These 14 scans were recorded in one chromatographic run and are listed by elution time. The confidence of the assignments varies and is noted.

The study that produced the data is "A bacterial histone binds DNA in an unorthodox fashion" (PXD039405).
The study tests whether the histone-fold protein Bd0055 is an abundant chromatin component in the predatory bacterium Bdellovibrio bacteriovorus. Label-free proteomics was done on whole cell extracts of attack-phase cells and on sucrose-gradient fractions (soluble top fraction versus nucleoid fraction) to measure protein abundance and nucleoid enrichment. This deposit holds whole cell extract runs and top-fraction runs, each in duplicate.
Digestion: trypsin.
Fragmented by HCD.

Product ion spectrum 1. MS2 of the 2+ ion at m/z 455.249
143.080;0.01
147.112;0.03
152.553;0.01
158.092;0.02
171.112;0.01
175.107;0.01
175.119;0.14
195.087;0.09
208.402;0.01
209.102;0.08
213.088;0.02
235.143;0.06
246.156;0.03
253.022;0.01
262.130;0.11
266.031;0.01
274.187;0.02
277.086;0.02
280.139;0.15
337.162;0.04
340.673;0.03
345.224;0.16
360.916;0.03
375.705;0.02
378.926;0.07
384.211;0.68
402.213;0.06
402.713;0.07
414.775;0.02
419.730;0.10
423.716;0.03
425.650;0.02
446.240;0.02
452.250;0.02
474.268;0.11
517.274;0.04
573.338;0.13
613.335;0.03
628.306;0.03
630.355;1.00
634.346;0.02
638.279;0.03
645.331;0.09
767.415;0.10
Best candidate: AAHGVEGIR
Probability: 0.98
Modified residues: none
Calculated mass: 908.4828 Da
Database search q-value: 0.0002
Ion assignments:
ion	m/z
b2	143.080
y1-NH3	158.092
int(GI)	171.112
y1	175.119
int(HG)	195.087
int(AH)	209.102
b3-H2O	262.130
b3	280.139
b4	337.162
y3	345.224
y7^2+	384.211
y8^2+	419.730
precursor-H2O^2+	446.240
y4	474.268
y5	573.338
y6-NH3	613.335
y6	630.355
y7	767.415

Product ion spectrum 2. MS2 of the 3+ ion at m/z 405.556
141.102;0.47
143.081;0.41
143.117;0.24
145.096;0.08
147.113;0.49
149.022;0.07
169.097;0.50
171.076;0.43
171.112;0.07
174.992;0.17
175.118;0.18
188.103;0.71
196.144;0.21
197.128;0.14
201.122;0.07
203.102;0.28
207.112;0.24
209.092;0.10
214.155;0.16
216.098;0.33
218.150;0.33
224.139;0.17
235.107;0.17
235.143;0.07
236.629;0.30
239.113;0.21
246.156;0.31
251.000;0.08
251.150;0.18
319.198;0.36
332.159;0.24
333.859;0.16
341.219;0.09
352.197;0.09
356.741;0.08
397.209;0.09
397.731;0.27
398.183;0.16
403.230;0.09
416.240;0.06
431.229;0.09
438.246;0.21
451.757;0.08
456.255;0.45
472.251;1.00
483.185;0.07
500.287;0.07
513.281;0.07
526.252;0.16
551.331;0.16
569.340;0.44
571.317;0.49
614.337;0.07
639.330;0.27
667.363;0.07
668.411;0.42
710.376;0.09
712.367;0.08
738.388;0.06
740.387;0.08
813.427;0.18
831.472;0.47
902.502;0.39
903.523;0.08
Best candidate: NTPAYVIHTAK
Probability: 0.99
Modified residues: none
Calculated mass: 1213.6455 Da
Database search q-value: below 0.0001
Ion assignments:
ion	m/z
y1	147.113
a2	188.103
y2-NH3	201.122
b2	216.098
y2	218.150
y3	319.198
int(PAY)	332.159
y9^3+	333.859
int(IHT)	352.197
y7^2+	416.240
int(PAYV)	431.229
y4-H2O	438.246
y8^2+	451.757
y4	456.255
y9^2+	500.287
int(YVIH)	513.281
y5-H2O	551.331
y5	569.340
y6	668.411
y7	831.472
y8	902.502

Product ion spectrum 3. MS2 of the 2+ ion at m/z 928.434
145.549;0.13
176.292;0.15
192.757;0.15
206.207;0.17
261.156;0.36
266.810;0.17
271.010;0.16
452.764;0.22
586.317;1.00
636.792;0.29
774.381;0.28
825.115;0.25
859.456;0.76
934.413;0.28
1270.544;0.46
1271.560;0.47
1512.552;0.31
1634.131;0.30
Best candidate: GDRTEIGTHDGMPLDNK
Probability: 0.60
Ion assignments:
ion	m/z
y2	261.156
y5	586.317
y7	774.381
b12	1270.544

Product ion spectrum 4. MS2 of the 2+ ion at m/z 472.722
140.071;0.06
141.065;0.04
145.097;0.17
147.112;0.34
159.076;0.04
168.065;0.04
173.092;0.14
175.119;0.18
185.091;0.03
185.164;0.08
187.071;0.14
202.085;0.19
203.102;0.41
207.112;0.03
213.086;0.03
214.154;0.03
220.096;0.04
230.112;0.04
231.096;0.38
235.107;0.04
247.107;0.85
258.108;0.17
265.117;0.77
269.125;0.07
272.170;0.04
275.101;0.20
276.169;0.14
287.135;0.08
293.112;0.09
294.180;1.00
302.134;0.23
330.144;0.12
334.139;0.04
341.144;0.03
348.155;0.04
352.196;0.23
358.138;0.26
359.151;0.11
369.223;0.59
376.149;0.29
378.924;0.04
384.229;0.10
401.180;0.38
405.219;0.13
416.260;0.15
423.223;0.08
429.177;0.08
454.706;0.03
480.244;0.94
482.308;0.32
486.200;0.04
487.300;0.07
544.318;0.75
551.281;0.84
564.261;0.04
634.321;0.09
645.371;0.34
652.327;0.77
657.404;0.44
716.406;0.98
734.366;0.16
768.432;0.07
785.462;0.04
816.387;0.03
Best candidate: EYTAGEFK
Probability: 0.99
Modified residues: none
Calculated mass: 943.4287 Da
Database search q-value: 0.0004
Ion assignments:
ion	m/z
y1	147.112
int(TAG)	230.112
int(AGE)	258.108
a2	265.117
b2-H2O	275.101
y2-H2O	276.169
b2	293.112
y2	294.180
int(GEF)	334.139
b3-H2O	376.149
y3	423.223
y4	480.244
y5	551.281
y6-H2O	634.321
y6	652.327

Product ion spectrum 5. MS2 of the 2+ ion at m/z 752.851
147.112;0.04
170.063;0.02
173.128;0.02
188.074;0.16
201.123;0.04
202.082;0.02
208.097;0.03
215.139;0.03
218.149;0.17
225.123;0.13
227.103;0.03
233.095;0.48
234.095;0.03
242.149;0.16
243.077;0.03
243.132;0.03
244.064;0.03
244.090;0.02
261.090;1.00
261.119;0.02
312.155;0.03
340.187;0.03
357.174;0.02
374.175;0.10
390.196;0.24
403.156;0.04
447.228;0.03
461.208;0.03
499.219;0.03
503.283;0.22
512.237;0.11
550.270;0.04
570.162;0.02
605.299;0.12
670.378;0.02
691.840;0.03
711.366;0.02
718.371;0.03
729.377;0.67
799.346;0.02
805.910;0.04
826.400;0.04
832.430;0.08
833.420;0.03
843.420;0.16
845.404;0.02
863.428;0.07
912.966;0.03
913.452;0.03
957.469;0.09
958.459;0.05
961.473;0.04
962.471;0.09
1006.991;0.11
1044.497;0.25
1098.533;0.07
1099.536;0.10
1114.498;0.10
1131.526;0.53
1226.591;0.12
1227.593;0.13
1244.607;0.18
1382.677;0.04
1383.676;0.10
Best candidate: MEISSNNPELGDAK
Probability: 0.99
Modified residues: none
Calculated mass: 1503.6875 Da
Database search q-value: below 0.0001
Ion assignments:
ion	m/z
y1	147.112
y2-NH3	201.123
int(SN)	202.082
int(EI-CO)	215.139
y2	218.149
int(EI-H2O)	225.123
int(PE)	227.103
a2	233.095
b2-H2O	243.077
int(EI)	243.132
int(GDA)	244.090
b2	261.090
int(PEL)	340.187
int(LGDA)	357.174
b3	374.175
y4	390.196
int(SSNN)	403.156
b4	461.208
y5	503.283
int(PELGD)	512.237
y7-H2O	711.366
y7	729.377
y8-NH3	826.400
y8	843.420
y9	957.469
y10	1044.497
y11-NH3	1114.498
y11	1131.526
y12-H2O	1226.591
y12-NH3	1227.593
y12	1244.607
Apparently also in the isolation window: LQSTVDNLGVQHENISAANSR (3+, m/z 751.71): b2 242.149, y4 447.228, y6 605.299, y8 832.430, y9 961.473, y10 1098.533, y13 1382.677

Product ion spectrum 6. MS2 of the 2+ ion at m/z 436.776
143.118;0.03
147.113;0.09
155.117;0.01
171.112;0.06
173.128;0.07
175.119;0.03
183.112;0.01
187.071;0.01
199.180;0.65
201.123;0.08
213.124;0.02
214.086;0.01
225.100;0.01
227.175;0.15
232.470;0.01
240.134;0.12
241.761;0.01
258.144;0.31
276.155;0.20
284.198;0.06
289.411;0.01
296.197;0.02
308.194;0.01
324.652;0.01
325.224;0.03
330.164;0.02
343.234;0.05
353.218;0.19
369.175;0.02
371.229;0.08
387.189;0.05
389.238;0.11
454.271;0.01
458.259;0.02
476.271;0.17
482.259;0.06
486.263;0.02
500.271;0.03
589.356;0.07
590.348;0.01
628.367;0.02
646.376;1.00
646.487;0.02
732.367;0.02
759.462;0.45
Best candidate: ILGLSIEK
Probability: 0.99
Modified residues: none
Calculated mass: 871.5379 Da
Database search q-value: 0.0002
Ion assignments:
ion	m/z
int(LG-CO)	143.118
y1	147.113
int(LG)	171.112
int(LS-CO)	173.128
int(LS-H2O)	183.112
a2	199.180
int(LS)	201.123
b2	227.175
y2-H2O	258.144
y2	276.155
b3	284.198
int(SIE)	330.164
y3-H2O	371.229
y3	389.238
y4-H2O	458.259
y4	476.271
y5	589.356
y6-H2O	628.367
y6	646.376
y7	759.462

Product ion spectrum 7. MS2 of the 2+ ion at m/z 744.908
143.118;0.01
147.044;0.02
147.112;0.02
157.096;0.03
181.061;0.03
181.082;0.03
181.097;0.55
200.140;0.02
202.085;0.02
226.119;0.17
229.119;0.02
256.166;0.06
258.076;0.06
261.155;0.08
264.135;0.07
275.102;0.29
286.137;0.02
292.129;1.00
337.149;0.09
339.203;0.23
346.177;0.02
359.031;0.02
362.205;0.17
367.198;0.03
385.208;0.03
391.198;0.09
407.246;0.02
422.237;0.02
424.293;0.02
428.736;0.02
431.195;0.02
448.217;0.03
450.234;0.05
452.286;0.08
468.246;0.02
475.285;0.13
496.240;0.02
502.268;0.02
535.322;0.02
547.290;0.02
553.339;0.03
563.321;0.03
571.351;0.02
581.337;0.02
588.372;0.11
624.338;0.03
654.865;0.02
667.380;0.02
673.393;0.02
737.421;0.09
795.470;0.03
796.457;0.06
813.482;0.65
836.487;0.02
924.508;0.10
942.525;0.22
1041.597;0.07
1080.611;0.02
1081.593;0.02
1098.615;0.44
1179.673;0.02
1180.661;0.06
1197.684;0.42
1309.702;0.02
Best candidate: YQVGVEPQLLTNK
Probability: 0.99
Modified residues: none
Calculated mass: 1487.7984 Da
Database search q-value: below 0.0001
Ion assignments:
ion	m/z
y1	147.112
int(VG)	157.096
int(PQ)	226.119
int(VE)	229.119
int(VGV)	256.166
y2	261.155
a2	264.135
b2-NH3	275.102
int(GVE)	286.137
b2	292.129
int(PQL)	339.203
y3	362.205
int(VGVE)	385.208
b3	391.198
y7^2+	407.246
b4-NH3	431.195
b4	448.217
int(PQLL)	452.286
int(EPQL)	468.246
y4	475.285
b5	547.290
y5-NH3	571.351
y5	588.372
y12-NH3^2+	654.865
int(PQLLTN)	667.380
y7-H2O	795.470
y7-NH3	796.457
y7	813.482
y8-H2O	924.508
y8	942.525
y9	1041.597
y10-H2O	1080.611
y10-NH3	1081.593
y10	1098.615
y11-H2O	1179.673
y11-NH3	1180.661
y11	1197.684

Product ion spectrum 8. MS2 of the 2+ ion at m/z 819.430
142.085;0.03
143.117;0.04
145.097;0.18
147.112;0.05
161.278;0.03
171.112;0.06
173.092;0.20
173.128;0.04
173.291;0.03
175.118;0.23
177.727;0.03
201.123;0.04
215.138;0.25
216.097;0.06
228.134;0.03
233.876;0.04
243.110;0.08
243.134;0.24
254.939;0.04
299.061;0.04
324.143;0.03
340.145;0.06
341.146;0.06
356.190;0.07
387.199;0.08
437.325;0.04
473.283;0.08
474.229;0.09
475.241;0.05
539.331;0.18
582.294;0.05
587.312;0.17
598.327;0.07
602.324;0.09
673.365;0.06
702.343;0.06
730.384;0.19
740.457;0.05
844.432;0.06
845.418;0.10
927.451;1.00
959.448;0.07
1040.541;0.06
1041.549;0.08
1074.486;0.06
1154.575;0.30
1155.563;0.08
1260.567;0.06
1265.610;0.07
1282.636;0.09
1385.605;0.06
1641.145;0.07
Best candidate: EIIQNLPQDLSPDR
Probability: 0.99
Modified residues: none
Calculated mass: 1636.8420 Da
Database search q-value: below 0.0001
Ion assignments:
ion	m/z
int(LS-CO)	173.128
y1	175.118
int(LS)	201.123
a2	215.138
int(NL)	228.134
int(QN)	243.110
b2	243.134
int(PQD)	341.146
int(IQN)	356.190
y3	387.199
y4	474.229
y5	587.312
b5	598.327
y6	702.343
y8	927.451
y9	1040.541
y10	1154.575
y11-NH3	1265.610
y11	1282.636

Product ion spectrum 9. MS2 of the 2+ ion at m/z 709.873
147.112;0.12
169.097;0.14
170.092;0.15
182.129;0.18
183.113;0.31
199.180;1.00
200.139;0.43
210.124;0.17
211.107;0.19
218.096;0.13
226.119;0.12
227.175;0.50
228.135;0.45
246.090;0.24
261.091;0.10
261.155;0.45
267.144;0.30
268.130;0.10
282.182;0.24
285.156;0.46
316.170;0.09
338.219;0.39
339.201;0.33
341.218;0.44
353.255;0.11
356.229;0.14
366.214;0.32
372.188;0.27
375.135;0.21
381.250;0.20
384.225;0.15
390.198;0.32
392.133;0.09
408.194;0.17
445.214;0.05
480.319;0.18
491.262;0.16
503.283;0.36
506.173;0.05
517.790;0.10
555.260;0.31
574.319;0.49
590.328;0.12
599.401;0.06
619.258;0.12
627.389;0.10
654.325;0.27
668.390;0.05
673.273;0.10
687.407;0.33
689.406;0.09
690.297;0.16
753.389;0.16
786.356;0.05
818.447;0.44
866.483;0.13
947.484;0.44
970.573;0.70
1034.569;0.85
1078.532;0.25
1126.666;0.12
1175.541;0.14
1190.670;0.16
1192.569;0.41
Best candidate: LLNMEMLAIENK
Probability: 0.99
Modified residues: none
Calculated mass: 1417.7309 Da
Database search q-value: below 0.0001
Ion assignments:
ion	m/z
y1	147.112
a2	199.180
b2	227.175
y2	261.155
int(MLA)	316.170
b3	341.218
y3-H2O	372.188
int(NME)	375.135
y3	390.198
int(MEM)	392.133
int(EMLA)	445.214
y4	503.283
int(NMEM)	506.173
y5	574.319
y6	687.407
y7	818.447
y8	947.484
y9	1078.532
y10-NH3	1175.541
y10	1192.569
Apparently also in the isolation window: QVGVPALVVFM(+15.99)NK (2+, m/z 709.40): b2 228.135, b3 285.156, b4 384.225, y3 408.194, y4 555.260, y5 654.325, y7 866.483, y9 1034.569

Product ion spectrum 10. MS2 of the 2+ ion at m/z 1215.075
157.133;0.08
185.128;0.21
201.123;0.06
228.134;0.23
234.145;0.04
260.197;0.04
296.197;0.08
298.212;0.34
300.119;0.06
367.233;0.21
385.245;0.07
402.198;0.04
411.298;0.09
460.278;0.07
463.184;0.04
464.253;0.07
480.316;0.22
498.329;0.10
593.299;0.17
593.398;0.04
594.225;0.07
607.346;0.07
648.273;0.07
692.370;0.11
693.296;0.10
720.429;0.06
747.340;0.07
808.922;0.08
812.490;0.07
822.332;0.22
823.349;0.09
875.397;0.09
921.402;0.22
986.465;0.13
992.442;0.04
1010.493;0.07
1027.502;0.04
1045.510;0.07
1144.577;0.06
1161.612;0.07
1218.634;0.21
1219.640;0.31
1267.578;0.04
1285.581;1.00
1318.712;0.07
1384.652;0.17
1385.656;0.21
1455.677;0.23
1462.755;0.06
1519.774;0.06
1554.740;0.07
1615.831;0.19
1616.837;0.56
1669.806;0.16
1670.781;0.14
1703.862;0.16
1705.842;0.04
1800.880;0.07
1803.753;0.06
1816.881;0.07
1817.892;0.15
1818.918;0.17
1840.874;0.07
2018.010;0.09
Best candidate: VQMGSSGIDVAVPSDYMVEVMSK
Probability: 0.99
Modified residues: none
Calculated mass: 2428.1324 Da
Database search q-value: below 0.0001
Ion assignments:
ion	m/z
b2	228.134
y2	234.145
int(PSD)	300.119
int(VAVP)	367.233
int(PSDY)	463.184
y4	464.253
y5	593.299
int(PSDYM)	594.225
y6	692.370
int(PSDYMV)	693.296
b9	875.397
y8	986.465
b11-H2O	1027.502
b11	1045.510
b12	1144.577
y11-H2O	1267.578
y11	1285.581
y12	1384.652
y12 iso1	1385.656
y13	1455.677
y14	1554.740
y15	1669.806
Apparently also in the isolation window: AILISINSPGGSVGPSQEIFAEIK (2+, m/z 1214.16): b2 185.128, y2 260.197, b3 298.212, b4 411.298, y4 460.278, b5 498.329, y5 607.346, y6 720.429, b8 812.490, y10 1161.612, y11 1218.634, y16 1615.831

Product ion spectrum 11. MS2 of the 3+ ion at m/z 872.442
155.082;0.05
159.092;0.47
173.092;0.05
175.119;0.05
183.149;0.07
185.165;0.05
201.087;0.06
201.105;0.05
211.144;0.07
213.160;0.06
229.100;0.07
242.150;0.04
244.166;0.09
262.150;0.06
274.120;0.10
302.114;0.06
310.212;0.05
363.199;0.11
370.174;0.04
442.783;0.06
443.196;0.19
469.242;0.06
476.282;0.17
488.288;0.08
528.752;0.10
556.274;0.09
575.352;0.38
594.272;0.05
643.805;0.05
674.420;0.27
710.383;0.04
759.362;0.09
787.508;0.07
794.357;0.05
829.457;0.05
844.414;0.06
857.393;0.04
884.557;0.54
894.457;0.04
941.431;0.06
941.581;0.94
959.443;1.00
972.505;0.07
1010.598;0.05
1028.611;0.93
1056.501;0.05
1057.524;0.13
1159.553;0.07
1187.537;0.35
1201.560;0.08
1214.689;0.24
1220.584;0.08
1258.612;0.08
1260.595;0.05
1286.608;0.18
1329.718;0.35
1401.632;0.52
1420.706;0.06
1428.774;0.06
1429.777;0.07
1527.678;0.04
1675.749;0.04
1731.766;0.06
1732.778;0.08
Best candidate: AESALRDTDPMVDWSGPLVVLTSR
Probability: 0.99
Modified residues: none
Calculated mass: 2614.3061 Da
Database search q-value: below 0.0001
Ion assignments:
ion	m/z
int(GP)	155.082
immonium W	159.092
a2	173.092
y1	175.119
int(PL-CO)	183.149
int(LV-CO)	185.165
b2	201.087
int(PM-CO)	201.105
int(PL)	211.144
int(LV)	213.160
int(PM)	229.100
y2	262.150
int(WS)	274.120
int(DW)	302.114
int(PLV)	310.212
y3	363.199
y8^2+	442.783
int(DPMV)	443.196
y4	476.282
b10^2+	528.752
y5	575.352
b11^2+	594.272
b12^2+	643.805
y6	674.420
y7	787.508
b14^2+	794.357
b8	844.414
y8	884.557
b9-H2O	941.431
y9	941.581
b9	959.443
y10-H2O	1010.598
y10	1028.611
b10	1056.501
b11	1187.537
y11	1214.689
a12	1258.612
b12	1286.608
y12	1329.718
b13	1401.632
y13	1428.774
y13 iso1	1429.777
b16	1731.766
b16 iso1	1732.778

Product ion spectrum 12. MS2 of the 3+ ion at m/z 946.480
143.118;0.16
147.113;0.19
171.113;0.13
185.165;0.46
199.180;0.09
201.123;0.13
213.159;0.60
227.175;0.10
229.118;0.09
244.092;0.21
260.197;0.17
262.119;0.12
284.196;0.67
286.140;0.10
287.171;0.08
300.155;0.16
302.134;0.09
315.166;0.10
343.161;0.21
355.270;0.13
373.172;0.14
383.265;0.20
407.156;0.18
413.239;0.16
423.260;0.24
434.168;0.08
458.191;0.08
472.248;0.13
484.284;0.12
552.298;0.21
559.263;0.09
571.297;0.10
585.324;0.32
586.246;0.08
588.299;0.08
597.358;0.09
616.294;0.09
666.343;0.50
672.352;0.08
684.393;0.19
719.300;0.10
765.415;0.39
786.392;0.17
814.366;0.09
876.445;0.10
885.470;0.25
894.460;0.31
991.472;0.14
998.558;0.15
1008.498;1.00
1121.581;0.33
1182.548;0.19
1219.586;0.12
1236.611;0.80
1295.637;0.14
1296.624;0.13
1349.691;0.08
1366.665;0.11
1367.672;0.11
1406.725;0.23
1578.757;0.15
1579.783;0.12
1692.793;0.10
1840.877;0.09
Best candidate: IVAVSDVSGGIFNGDGLDINEVNEYIK
Probability: 0.99
Modified residues: none
Calculated mass: 2836.4131 Da
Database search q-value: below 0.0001
Ion assignments:
ion	m/z
int(VA-CO)	143.118
y1	147.113
int(VA)	171.113
a2	185.165
int(LD-CO)	201.123
b2	213.159
int(LD)	229.118
int(NE)	244.092
y2	260.197
int(FN)	262.119
b3	284.196
int(DGL)	286.140
int(VSD)	302.134
int(SGGI)	315.166
int(DIN)	343.161
a4	355.270
int(AVSD)	373.172
b4	383.265
int(NEY)	407.156
y3	423.260
int(FNGD)	434.168
y4	552.298
b6	585.324
y5	666.343
b7	684.393
y6	765.415
y7-H2O	876.445
b10	885.470
y7	894.460
y8-NH3	991.472
b11	998.558
y8	1008.498
y9	1121.581
y10-NH3	1219.586
y10	1236.611
y11	1349.691
y12	1406.725
y14	1578.757
y15	1692.793

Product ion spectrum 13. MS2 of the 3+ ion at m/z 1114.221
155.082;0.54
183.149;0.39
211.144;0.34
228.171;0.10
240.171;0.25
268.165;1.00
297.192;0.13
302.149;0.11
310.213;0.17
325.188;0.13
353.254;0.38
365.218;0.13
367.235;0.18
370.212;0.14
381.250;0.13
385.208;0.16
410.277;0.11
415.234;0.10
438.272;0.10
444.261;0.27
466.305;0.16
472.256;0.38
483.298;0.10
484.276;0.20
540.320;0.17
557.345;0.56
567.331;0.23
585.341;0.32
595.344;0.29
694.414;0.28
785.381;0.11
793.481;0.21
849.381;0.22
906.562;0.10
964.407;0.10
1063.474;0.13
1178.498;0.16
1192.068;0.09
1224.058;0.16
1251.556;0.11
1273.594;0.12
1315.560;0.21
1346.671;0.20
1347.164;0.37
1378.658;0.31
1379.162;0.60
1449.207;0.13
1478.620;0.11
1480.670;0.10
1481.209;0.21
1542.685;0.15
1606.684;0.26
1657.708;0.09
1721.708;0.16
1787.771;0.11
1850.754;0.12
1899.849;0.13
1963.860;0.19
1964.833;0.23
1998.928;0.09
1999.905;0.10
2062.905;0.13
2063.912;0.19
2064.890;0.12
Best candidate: GPLIGFPIVGVEVVLEDGAYHDVDSSYM(+15.99)AFK
Probability: 0.99
Modified residues: oxidation on M28
Calculated mass: 3339.6373 Da
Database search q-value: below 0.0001
Ion assignments:
ion	m/z
b2	155.082
a3	240.171
b3	268.165
int(GFP)	302.149
int(PIV)	310.213
a4	353.254
y3	365.218
int(PIVG)	367.235
b4	381.250
int(VGVE)	385.208
a5	410.277
int(IGFP)	415.234
b5	438.272
int(PIVGV)	466.305
a6	557.345
b6-H2O	567.331
b6	585.341
int(PIVGVE)	595.344
y7-CH4SO	785.381
y7	849.381
y8	964.407
y9	1063.474
y10	1178.498
y22^2+	1224.058
y11-CH4SO	1251.556
y23^2+	1273.594
y11	1315.560
y25^2+	1378.658
y25^2+ iso1	1379.162
y12	1478.620
y14-CH4SO	1542.685
y14	1606.684
y15-CH4SO	1657.708
y15	1721.708
y16	1850.754
y17-CH4SO	1899.849
y18	2062.905
y18 iso1	2063.912

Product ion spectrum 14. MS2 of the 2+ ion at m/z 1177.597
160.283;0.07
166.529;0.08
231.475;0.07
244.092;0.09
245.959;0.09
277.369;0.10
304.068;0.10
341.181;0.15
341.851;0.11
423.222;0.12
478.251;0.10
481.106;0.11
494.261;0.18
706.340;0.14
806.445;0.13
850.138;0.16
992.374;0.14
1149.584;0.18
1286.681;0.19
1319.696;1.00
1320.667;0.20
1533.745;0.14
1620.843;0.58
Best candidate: SGTIDM(+15.99)ISTLGLDLDQALAFEK
Probability: 0.90
Modified residues: oxidation on M6
Calculated mass: 2353.1723 Da
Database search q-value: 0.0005
Ion assignments:
ion	m/z
int(DQ)	244.092
b4-H2O	341.181
y3	423.222
y4	494.261
y7	806.445
y10	1149.584
y12	1319.696
y15	1620.843